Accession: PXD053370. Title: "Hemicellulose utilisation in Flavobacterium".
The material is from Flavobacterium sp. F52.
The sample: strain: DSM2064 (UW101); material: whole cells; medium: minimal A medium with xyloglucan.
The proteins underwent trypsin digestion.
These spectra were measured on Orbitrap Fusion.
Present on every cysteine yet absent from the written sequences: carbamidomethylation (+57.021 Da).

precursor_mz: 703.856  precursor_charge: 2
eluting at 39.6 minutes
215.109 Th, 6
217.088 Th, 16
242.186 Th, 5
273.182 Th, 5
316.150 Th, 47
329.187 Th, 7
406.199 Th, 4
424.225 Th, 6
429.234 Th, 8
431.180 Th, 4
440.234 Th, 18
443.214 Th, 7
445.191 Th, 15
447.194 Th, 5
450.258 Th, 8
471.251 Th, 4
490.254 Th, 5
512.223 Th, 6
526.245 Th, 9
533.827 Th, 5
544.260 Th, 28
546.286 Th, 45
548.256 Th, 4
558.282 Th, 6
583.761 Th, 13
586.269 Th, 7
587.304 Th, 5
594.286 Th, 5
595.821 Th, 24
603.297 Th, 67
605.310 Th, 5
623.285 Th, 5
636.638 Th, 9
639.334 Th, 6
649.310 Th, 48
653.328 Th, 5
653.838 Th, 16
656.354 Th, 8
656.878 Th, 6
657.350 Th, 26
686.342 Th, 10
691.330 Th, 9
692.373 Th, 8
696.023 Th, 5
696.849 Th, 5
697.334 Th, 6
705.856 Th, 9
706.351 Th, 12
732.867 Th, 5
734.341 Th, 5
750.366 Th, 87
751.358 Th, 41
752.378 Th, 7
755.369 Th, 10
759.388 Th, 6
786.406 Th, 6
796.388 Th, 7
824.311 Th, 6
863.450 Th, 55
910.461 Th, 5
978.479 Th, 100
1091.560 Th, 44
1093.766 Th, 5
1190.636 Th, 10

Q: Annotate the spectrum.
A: 316.150 [b3] | 424.225 [int(LFY)] | 429.234 [b4] | 440.234 [y3] | 443.214 [int(DVID)] | 526.245 [b5-H2O] | 544.260 [b5] | 546.286 [y8++] | 586.269 [y4-NH3] | 587.304 [y9-NH3++] | 595.821 [y9++] | 603.297 [y4] | 639.334 [b6-H2O] | 653.328 [y10++] | 657.350 [b6] | 750.366 [y5] | 786.406 [b7-H2O] | 863.450 [y6] | 978.479 [y7] | 1091.560 [y8] | 1190.636 [y9]

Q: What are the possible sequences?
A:
1. TDVIDLFYQHR (very high)

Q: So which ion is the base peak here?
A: The m/z 978.479 peak is y7, meaning the last 7 residues (DLFYQHR), charge 1+.

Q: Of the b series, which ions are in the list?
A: b3, b4, b5 and b6.

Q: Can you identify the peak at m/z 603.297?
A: m/z 603.297, ion y4, the last 4 residues (YQHR), charge 1+.

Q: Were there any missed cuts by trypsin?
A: It has none.